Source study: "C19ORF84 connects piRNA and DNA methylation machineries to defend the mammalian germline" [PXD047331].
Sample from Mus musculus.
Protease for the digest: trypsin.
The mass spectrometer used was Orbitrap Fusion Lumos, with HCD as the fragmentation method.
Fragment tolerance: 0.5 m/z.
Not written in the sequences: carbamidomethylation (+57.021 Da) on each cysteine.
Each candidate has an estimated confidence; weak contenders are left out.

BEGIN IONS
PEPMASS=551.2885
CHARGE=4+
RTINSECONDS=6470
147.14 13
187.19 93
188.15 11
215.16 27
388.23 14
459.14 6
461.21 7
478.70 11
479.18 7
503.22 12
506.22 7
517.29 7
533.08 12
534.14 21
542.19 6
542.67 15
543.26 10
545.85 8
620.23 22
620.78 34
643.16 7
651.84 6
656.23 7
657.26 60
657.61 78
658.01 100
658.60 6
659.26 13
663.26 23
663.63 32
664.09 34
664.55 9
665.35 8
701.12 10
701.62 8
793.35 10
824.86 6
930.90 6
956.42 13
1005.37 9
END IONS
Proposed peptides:
1) TIEPIHLSPEEYEFLKEK - near certain, 99%
Theoretical neutral mass: 2201.1256 Da
Mass error: -0.3 ppm
Matched intensity: 40%
Bonds covered: 12 of 17
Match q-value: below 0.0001
Protein: Mitochondrial ribonuclease P catalytic subunit (Prorp, Q8JZY4)
Position in protein: 351-368
Taxon: Mus musculus
Order not shown by the fragments: P4-I5, H6-S8, P9-E10, L15-K16
Identified fragments:
147.14: y1
187.19: a2
215.16: b2
478.70: y7 2+
517.29: y4
543.26: y8 2+
620.78: y15 3+
643.16: b16 3+
656.23: y10 2+
663.63: y16 3+
664.09: y5
701.12: y17 3+
793.35: y6
824.86: y13 2+
956.42: y7